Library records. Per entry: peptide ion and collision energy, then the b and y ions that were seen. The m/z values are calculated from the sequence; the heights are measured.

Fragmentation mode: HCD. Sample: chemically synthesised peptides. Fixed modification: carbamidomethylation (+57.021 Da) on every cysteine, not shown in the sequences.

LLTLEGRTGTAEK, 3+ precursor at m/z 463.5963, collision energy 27
147.113	3	y1
227.175	9	b2
328.223	1	b3
410.220	4	y8²⁺
474.741	7	y9²⁺
531.283	12	y10²⁺
581.807	100	y11²⁺
638.349	21	y12²⁺
819.432	1	y8
948.474	4	y9

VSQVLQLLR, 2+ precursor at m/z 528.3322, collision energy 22
175.119	20	y1
187.108	19	b2
288.203	21	y2
315.166	37	b3
321.719	2	y5²⁺
401.287	22	y3
414.235	35	b4
435.282	69	y7²⁺
478.798	41	y8²⁺
527.319	18	b5
529.346	54	y4
642.430	100	y5
655.377	7	b6
741.498	74	y6
768.461	10	b7
869.557	34	y7
881.545	8	b8
956.589	24	y8

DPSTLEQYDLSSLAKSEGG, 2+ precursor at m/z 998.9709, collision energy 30
213.087	35	b2
300.119	46	b3
349.135	12	y4
401.167	49	b4
477.230	100	y5
514.251	57	b5
548.267	81	y6
643.293	81	b6
661.352	31	y7
748.384	38	y8
771.352	44	b7
835.416	57	y9
934.415	29	b8
941.457	6	y18²⁺
948.500	26	y10
1049.442	18	b9
1063.527	38	y11
1162.526	16	b10
1226.590	46	y12
1354.649	28	y13
1449.674	7	b13
1483.691	40	y14
1596.775	12	y15
1697.823	7	y16

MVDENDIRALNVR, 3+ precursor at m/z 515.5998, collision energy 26
231.116	7	b2
421.272	14	y7²⁺
535.807	4	y9²⁺
600.328	9	y10²⁺
657.842	100	y11²⁺
707.376	36	y12²⁺

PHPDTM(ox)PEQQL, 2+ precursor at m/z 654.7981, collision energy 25
132.102	6	y1
235.119	34	b2
260.160	23	y2
388.219	15	y3
447.199	11	b4
461.192	13	b8²⁺
525.221	30	b9²⁺
548.246	6	b5
589.251	87	b10²⁺
614.314	79	y5
695.282	100	b6
761.350	6	y6
921.377	36	b8
1049.436	64	b9
1074.477	13	y9
1177.494	6	b10

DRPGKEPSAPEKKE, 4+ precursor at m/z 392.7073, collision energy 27
148.060	10	y1
272.135	15	b2
276.155	9	y2
277.656	8	b5²⁺
295.827	23	y8³⁺
315.676	58	y5²⁺
342.177	48	b6²⁺
351.195	9	y6²⁺
390.704	7	b7²⁺
394.711	10	y7²⁺
404.250	12	y3
426.210	18	b4
432.898	8	y12³⁺
434.220	36	b8²⁺
443.237	100	y8²⁺
469.738	29	b9²⁺
474.256	6	b13³⁺
533.293	10	y4
554.305	23	b5
630.346	30	y5
683.347	11	b6
701.383	9	y6
788.415	9	y7

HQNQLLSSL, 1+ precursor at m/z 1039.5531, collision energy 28
266.125	28	b2
380.168	14	b3
508.226	36	b4
621.310	75	b5
734.394	100	b6
774.436	9	y7
821.426	39	b7
902.494	9	y8
908.458	22	b8

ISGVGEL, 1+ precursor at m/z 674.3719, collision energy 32
132.102	12	y1
201.123	43	b2
258.145	100	b3
261.145	10	y2
318.166	42	y3
357.213	43	b4
414.235	11	b5
417.234	17	y4
474.256	23	y5
543.277	32	b6
561.288	17	y6

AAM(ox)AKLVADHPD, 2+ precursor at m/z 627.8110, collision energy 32
134.045	3	y1
143.081	6	b2
231.098	100	y2
290.117	14	b3
361.154	10	b4
368.156	9	y3
483.256	6	y9²⁺
512.766	14	b10²⁺
554.221	9	y5
556.774	15	y10²⁺
592.292	8	y11²⁺
602.333	6	b6
653.289	13	y6
701.401	8	b7
766.373	19	y7
887.466	13	b9
894.468	11	y8
965.505	9	y9
1024.524	12	b10

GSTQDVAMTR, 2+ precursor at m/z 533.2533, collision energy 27
145.061	6	b2
175.119	6	y1
246.108	1	b3
276.167	15	y2
289.160	4	y5²⁺
374.167	2	b4
407.207	23	y3
410.703	13	y7²⁺
461.227	23	y8²⁺
478.244	77	y4
489.194	5	b5
504.743	1	y9²⁺
577.313	46	y5
588.262	4	b6
659.299	1	b7
692.340	100	y6
820.398	39	y7
921.446	9	y8

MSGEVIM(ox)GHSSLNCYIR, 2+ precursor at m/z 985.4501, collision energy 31
175.119	28	y1
219.080	12	b2
276.101	10	b3
288.203	4	y2
405.144	63	b4
451.266	9	y3
504.212	45	b5
575.277	13	y9²⁺
603.788	3	y10²⁺
611.297	15	y4
617.296	12	b6
677.306	19	y11²⁺
725.340	27	y5
733.848	16	y12²⁺
764.332	4	b7
783.382	13	y13²⁺
838.424	13	y6
847.903	3	y14²⁺
876.414	8	y15²⁺
919.930	5	y16²⁺
925.456	43	y7
958.412	10	b9
1012.488	85	y8
1149.547	42	y9
1206.568	100	y10
1353.604	29	y11
1466.688	16	y12

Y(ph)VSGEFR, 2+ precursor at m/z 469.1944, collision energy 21
175.119	2	y1
322.187	7	y2
343.105	19	b2
430.137	6	b3
451.230	2	y3
508.251	15	y4
595.283	100	y5
616.201	1	b5
694.352	3	y6

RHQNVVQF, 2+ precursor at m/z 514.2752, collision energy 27
166.086	11	y1
268.638	12	b4²⁺
294.145	22	y2
318.172	68	b5²⁺
367.706	27	b6²⁺
393.213	4	y3
422.226	5	b3
431.736	52	b7²⁺
536.269	9	b4
635.337	42	b5
734.406	100	b6
862.464	12	b7

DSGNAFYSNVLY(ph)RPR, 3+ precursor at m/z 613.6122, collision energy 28
203.066	21	b2
260.088	2	b3
272.172	3	y2
374.131	9	b4
392.697	3	y5²⁺
428.273	3	y3
442.231	2	y6²⁺
445.168	15	b5
499.253	6	y7²⁺
542.769	35	y8²⁺
624.300	93	y9²⁺
671.302	21	y4
697.834	100	y10²⁺
733.353	65	y11²⁺
784.387	25	y5
790.375	20	y12²⁺
818.885	58	y13²⁺
862.401	2	y14²⁺
883.455	6	y6
997.498	5	y7
1084.530	8	y8
1247.593	4	y9